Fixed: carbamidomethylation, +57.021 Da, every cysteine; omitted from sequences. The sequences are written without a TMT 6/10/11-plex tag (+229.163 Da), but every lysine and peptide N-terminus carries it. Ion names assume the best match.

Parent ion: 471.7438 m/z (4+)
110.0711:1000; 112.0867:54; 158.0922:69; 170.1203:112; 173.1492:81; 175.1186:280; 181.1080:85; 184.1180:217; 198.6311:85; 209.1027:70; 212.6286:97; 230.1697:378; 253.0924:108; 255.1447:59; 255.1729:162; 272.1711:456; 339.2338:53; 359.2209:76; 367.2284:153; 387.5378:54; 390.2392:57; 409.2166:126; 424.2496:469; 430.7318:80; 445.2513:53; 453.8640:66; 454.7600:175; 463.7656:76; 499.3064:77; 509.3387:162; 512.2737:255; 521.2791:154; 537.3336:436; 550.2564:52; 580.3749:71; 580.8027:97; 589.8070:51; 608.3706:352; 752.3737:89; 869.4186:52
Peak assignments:
imm. H 110.0711
imm. R-NH3 112.0867
y1-NH3 158.0922
y1 175.1186
b1++ 184.1180
b2++ 212.6286
cleaved tag 230.1697
a1 339.2338
b1 367.2284
b2 424.2496
a3 509.3387
b3 537.3336
Candidate sequences: {"HGINFYDASLGTFGR": "high, 85%", "another sequence or form": "very low, 15%"}
Elemental formula: C83[13C]4H127N22[15N]O24; Theoretical neutral mass: 1882.9529 Da; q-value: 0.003; Protein match: Nucleolar pre-ribosomal-associated protein 1 (URB1, O60287); Precursor neutral mass: 1882.946 Da; Order not fixed by the main ion series: N4-G14

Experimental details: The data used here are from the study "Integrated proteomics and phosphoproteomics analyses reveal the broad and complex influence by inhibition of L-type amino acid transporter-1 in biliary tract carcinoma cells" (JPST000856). Organism of origin: Homo sapiens. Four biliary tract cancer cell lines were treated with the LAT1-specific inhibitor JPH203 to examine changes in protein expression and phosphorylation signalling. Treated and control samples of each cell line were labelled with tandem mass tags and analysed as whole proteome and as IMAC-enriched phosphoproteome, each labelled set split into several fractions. Experimental condition: strain: HuCCT1; material: biliary tract cancer cells; extract: IMAC phosphopeptide enrichment. Digestion protease: trypsin. Analysis was carried out on Q Exactive.